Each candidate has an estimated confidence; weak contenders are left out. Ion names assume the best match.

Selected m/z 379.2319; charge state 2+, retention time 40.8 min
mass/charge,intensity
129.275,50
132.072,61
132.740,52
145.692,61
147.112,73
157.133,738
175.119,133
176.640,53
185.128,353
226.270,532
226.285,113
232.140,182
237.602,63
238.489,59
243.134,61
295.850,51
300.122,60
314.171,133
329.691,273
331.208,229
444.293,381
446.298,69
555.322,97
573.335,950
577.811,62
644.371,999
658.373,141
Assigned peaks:
157.133: a(2)
175.119: y(1)
185.128: b(2)
232.140: y(2)
243.134: int(EL)
314.171: b(3)
331.208: y(3)
444.293: y(4)
555.322: y(5)-H2O
573.335: y(5)
644.371: y(6)
Candidate peptides:
1. LAELVGR, 0.99
Molecular formula: C33H60N10O10; Mass error: -0.2 ppm; Share of listed intensity explained: 71%; Cleavages seen: 6 of 6; Protein: Eukaryotic translation initiation factor 3 subunit F (CHLRE_16g654500v5, A0A2K3CT30); Position in protein: 208-214; Species: Chlamydomonas reinhardtii; Order not shown by the fragments: none

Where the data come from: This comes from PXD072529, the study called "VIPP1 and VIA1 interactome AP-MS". Species listed for the study: Synechocystis sp. PCC 6803 and Chlamydomonas reinhardtii. Conditions of this sample: extract: co-immunoprecipitation eluate, in-gel trypsin digest. The digestion used trypsin. The technique used to fragment the peptides was HCD.